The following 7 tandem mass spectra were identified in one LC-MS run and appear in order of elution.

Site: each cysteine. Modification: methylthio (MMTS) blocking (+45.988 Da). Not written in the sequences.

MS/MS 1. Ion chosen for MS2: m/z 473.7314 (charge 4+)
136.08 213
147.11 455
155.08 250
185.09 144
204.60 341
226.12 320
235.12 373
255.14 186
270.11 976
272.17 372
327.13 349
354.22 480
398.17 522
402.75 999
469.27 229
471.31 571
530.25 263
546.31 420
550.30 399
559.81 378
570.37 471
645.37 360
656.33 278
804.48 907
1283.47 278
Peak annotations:
ion	m/z
y7++	402.75
int(PGD)	270.11
y7+	804.48
y4+	471.31
b5+	398.17
y6++	354.22
y5+	570.37
int(PH)	235.12
y2+	272.17
int(GPGD)	327.13
b3+	226.12
int(GP)	155.08
int(PS)	185.09
ID: AGPGDPSEETM[+15.9949]PHVAKPR
P(correct): 0.90

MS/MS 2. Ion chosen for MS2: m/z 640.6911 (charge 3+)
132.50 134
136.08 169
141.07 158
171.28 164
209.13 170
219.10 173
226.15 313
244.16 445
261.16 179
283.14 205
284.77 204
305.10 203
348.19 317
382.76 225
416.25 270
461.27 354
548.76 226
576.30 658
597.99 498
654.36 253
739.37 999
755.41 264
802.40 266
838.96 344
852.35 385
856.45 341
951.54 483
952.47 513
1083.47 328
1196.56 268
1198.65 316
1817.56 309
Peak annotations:
ion	m/z
y18+++	597.99
b10+	951.54
y2+	244.16
b17++	838.96
y8+	856.45
y12+	1198.65
b2+	226.15
y4+	416.25
y7+	755.41
y6+	654.36
int(PAN)	283.14
b2-NH3+	209.13
ID: KPPANTISAALTTHTTAPK
P(correct): 0.90

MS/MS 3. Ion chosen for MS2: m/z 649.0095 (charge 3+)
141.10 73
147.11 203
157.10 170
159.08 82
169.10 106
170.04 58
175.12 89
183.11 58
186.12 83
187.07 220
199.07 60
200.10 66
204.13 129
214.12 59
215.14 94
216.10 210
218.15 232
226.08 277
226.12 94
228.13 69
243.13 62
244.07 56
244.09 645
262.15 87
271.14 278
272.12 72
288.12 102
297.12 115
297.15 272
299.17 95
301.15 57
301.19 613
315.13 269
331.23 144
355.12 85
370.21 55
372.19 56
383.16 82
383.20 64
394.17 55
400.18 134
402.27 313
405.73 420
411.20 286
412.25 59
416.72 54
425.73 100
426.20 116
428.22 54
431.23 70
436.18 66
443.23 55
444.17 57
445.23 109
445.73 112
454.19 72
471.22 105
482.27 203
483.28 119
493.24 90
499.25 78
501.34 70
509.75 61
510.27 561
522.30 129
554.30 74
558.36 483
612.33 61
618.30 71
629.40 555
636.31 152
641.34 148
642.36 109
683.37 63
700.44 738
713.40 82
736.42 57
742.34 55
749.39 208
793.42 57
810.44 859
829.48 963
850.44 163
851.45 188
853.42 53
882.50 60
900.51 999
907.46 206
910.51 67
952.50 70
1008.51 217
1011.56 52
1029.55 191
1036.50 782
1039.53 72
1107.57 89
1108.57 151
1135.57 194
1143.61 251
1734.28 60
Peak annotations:
ion	m/z
y8+	810.44
b10+	1036.50
y3+	301.19
int(PAQNV)	510.27
y8++	405.73
int(PAQN)	411.20
int(PAQ)	297.15
a10+	1008.51
b7+	749.39
b9+	907.46
y1+	147.11
b11+	1135.57
b8+	850.44
b6+	636.31
y2+	204.13
b9-H2O++ isotope	445.73
y6+	642.36
b9-H2O++	445.23
int(TGE)	288.12
b8++	425.73
y2-H2O+	186.12
y7+	713.40
b6-H2O+	618.30
b10-H2O++	509.75
y8-NH3+	793.42
b8-H2O++	416.72
ID: RTFSGSLTGEVPAQNVPGK
P(correct): 0.99

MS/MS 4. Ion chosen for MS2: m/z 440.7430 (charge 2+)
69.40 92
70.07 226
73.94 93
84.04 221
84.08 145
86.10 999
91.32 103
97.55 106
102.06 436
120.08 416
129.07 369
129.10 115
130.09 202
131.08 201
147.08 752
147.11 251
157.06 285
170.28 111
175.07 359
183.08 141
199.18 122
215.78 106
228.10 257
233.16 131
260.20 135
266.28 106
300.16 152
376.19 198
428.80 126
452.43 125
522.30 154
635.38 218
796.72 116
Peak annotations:
ion	m/z
immonium L/I	86.10
a2+	147.08
immonium F	120.08
b2+	175.07
b2-H2O+	157.06
b3-H2O+	228.10
y1+	147.11
y5+	635.38
y1-NH3+	130.09
int(LDF)	376.19
y4+	522.30
int(ALD)	300.16
immonium K-NH3	84.08
y2+	260.20
y1-H2O+	129.10
ID: SSALDFLK
P(correct): 0.99

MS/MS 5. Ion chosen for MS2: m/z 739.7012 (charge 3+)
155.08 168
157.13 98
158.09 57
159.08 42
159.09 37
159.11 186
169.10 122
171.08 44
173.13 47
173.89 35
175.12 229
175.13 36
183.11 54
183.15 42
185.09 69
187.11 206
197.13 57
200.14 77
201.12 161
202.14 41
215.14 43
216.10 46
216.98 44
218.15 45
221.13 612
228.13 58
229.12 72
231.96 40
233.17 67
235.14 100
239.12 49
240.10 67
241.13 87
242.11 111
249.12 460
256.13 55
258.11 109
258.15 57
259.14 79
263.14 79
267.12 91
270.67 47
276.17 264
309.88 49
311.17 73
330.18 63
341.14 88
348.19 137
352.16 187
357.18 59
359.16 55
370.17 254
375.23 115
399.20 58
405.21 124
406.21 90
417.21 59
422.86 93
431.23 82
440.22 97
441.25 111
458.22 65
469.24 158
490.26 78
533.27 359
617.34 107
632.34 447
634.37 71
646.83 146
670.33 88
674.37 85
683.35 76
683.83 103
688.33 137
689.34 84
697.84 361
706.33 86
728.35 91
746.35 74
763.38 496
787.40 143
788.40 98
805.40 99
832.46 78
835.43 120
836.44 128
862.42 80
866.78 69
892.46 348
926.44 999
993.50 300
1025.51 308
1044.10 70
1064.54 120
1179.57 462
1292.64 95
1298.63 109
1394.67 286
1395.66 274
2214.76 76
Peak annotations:
ion	m/z
y7+	926.44
a2+	221.13
y6+	763.38
b2+	249.12
y5+	632.34
y12++	697.84
y4+	533.27
y8+	1025.51
y12+	1394.67
y2+	276.17
int(PGSQ)	370.17
y1+	175.12
int(SV)	187.11
int(SV-CO)	159.11
int(PG)	155.08
int(VT)	201.12
int(PGSQV)	469.24
b3+	348.19
y3+	405.21
int(SV-H2O)	169.10
int(PGS)	242.11
int(QE)	258.11
int(VY-CO)	235.14
b8-H2O+	805.40
int(QET-H2O)	341.14
b4-H2O+	431.23
y2-NH3+	259.14
int(VY)	263.14
int(QV-CO)	200.14
y6-NH3+	746.35
int(QE-H2O)	240.10
int(VQET)	458.22
b3-H2O+	330.18
int(VQE)	357.18
int(QV)	228.13
y1-NH3+	158.09
int(VP)	197.13
int(QET)	359.16
int(VT-H2O)	183.11
int(VT-CO)	173.13
int(SQ)	216.10
ID: TFVTTSSVPGSQVYMVQETR
P(correct): 0.99

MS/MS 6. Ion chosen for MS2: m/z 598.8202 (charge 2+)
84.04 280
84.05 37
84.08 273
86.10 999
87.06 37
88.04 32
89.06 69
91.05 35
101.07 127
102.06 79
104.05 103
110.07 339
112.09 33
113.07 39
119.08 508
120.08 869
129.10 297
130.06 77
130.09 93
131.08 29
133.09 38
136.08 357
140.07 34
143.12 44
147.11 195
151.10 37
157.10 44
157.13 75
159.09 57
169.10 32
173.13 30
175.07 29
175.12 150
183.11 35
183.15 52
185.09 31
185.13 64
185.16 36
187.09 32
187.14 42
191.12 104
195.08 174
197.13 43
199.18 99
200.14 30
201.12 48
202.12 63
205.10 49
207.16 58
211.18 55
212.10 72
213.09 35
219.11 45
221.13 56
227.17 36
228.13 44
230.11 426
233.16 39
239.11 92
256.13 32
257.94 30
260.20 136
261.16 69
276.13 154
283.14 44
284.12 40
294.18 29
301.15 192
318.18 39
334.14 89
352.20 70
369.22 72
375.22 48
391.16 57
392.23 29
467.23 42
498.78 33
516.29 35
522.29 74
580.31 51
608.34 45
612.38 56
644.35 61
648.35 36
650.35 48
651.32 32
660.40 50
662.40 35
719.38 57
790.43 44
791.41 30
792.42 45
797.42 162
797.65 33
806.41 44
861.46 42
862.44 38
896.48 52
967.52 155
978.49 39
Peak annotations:
ion	m/z
immonium L/I	86.10
immonium F	120.08
b2+	230.11
y1-H2O+	129.10
immonium Q-NH3	84.04
immonium K-NH3	84.08
y1+	147.11
b3+	301.15
y6+	797.42
y8+	967.52
y2+	260.20
immonium Q	101.07
y1-NH3+	130.09
y4+	522.29
b2-H2O+	212.10
a2+	202.12
int(QFD)	391.16
y7+	896.48
y5+	650.35
y3+	375.22
b3-H2O+	283.14
b3-NH3+	284.12
int(AVF)	318.18
b2-NH3+	213.09
immonium D	88.04
ID: TQAVFQFDIK
P(correct): 0.99

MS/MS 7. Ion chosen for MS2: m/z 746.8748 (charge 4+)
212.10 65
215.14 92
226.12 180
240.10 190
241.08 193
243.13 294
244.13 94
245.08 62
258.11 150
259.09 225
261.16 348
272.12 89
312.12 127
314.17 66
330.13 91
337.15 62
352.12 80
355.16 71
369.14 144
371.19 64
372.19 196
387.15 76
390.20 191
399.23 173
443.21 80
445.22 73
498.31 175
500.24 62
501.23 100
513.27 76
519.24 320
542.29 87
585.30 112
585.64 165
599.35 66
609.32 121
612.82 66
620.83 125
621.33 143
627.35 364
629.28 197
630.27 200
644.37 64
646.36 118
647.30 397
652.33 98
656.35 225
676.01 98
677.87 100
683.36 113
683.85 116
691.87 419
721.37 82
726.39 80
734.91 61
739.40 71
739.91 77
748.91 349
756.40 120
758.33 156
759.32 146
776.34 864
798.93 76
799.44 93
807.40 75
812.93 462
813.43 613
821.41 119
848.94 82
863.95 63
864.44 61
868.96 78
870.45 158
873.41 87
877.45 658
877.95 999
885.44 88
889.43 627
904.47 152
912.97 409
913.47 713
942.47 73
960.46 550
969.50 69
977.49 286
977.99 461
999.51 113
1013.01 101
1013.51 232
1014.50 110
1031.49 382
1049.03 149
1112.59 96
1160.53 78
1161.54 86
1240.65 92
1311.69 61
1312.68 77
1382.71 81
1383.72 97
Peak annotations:
ion	m/z
b15++ isotope	877.95
y6+	776.34
b16++ isotope	913.47
b15++	877.45
y7+	889.43
b14++ isotope	813.43
y8+	960.46
b14++	812.93
b17++ isotope	977.99
b12++	691.87
b16++	912.97
y5+	647.30
y9+	1031.49
b5+	627.35
y2+	261.16
y4+	519.24
int(LE)	243.13
b17++	977.49
b18++ isotope	1013.51
int(EE)	259.09
b11++	656.35
y5-NH3+	630.27
y5-H2O+	629.28
y3-H2O+	372.19
int(EE-H2O)	241.08
y3+	390.20
int(EQ-H2O)	240.10
b4+	498.31
b3+	399.23
b15+++ isotope	585.64
b7+	870.45
y6-H2O+	758.33
b16-NH3++	904.47
int(EQ)	258.11
y6-NH3+	759.32
int(EQE-H2O)	369.14
b10++ isotope	621.33
int(EEA-H2O)	312.12
b10++	620.83
b12-NH3++ isotope	683.85
b12-NH3++	683.36
b8+	999.51
b15+++	585.30
b18++	1013.01
y4-H2O+	501.23
b12+ isotope	1383.72
b9+	1112.59
y2-NH3+	244.13
b10+	1240.65
int(LE-CO)	215.14
int(EEA)	330.13
int(AEA)	272.12
b14+++	542.29
y10+ isotope	1161.54
b12+	1382.71
int(ALEE)	443.21
y10+	1160.53
b13-NH3++	739.91
int(EQE)	387.15
y7++	445.22
y8-H2O+	942.47
b13-H2O++	739.40
a5+	599.35
b5++	314.17
int(ELQ)	371.19
int(DE)	245.08
b11+	1311.69
ID: RLEVEKDELQAALEEAEAALEQEENK
P(correct): 0.99

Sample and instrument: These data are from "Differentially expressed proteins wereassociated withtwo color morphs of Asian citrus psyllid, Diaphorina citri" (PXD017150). Species: Diaphorina citri. The study compares protein profiles of blue and non-blue (gray and yellow) color morphs of the Asian citrus psyllid, which differ in flight capacity and in how efficiently they transmit the Huanglongbing-associated bacterium. It also asks how infection with that bacterium changes the abundance of immunity-related proteins in each morph. Protease for the digest: trypsin. Tandem mass spectra were obtained on Q Exactive.